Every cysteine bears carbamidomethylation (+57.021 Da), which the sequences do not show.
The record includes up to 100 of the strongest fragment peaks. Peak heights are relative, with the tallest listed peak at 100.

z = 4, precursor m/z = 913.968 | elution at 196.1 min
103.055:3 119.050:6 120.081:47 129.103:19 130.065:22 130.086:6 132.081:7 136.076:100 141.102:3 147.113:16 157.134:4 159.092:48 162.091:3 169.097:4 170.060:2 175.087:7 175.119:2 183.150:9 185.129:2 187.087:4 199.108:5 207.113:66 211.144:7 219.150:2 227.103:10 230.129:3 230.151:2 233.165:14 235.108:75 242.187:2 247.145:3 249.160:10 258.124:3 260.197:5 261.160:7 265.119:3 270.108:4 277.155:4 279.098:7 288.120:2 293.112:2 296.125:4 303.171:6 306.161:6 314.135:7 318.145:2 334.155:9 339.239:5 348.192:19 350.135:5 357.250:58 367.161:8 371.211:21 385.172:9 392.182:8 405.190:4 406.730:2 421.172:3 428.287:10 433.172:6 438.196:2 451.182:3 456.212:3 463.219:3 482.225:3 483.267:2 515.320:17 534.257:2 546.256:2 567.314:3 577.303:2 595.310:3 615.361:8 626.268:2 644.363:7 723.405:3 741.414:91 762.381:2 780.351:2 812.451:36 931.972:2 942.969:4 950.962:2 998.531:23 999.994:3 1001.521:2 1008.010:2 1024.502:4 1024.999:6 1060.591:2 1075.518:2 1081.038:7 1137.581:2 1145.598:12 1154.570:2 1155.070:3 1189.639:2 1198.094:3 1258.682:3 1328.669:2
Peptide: YALYDATYETKESKKEDLVFIFWAPESAPLK (probable, 90%)
Modified residues: none; Molecular formula: C173H254N36O51; Calculated mass: 3651.8389 Da; Explained intensity: 85%; Residues whose order the peaks leave open: Y1-A2, Y4-F20
Peaks accounted for: 147.113 = y1, 260.197 = y2, 357.250 = y3, 428.287 = y4, 515.320 = y5, 644.363 = y6, 741.414 = y7, 371.211 = y7²⁺, 812.451 = y8, 406.730 = y8²⁺, 998.531 = y9, 1145.598 = y10, 1258.682 = y11, 235.108 = b2, 348.192 = b3, 1198.094 = b20²⁺, 129.103 = y1-H2O, 130.086 = y1-NH3, 242.187 = y2-H2O, 339.239 = y3-H2O, 249.160 = y5-H2O²⁺, 723.405 = y7-H2O, 780.351 = b7-H2O, 207.113 = a2, 141.102 = internal AP-CO, 157.134 = internal AL-CO, 169.097 = internal AP, 183.150 = internal PL-CO, 185.129 = internal AL, 199.108 = internal PE-CO, 211.144 = internal PL, 219.150 = internal VF-CO, 227.103 = internal PE, 230.129 = internal WA-CO, 230.151 = internal TK, 233.165 = internal FI-CO, 247.145 = internal VF, 258.124 = internal WA, 261.160 = internal FI, 265.119 = internal TY, 270.108 = internal DAT-H2O, 277.155 = internal LY, 279.098 = internal YD, 288.120 = internal DAT, 293.112 = internal YE, 296.125 = internal PES-H2O, 306.161 = internal FW-CO, 314.135 = internal PES, 334.155 = internal FW, 350.135 = internal YDA, 385.172 = internal APES, 392.182 = internal LYD, 405.190 = internal FWA, 451.182 = internal YDAT, 463.219 = internal ALYD, 482.225 = internal PESAP, 595.310 = internal PESAPL, 120.081 = immonium F, 136.076 = immonium Y, 159.092 = immonium W

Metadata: Origin (species): Homo sapiens. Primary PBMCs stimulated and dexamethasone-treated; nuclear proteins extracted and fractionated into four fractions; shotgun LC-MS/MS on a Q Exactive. Sample details: material: peripheral blood mononuclear cells; treatment: inflammatory stimulation plus dexamethasone; extract: nuclear proteins; method: Q Exactive LC-MS/MS. Proteins were digested with trypsin. Dissociation method: HCD.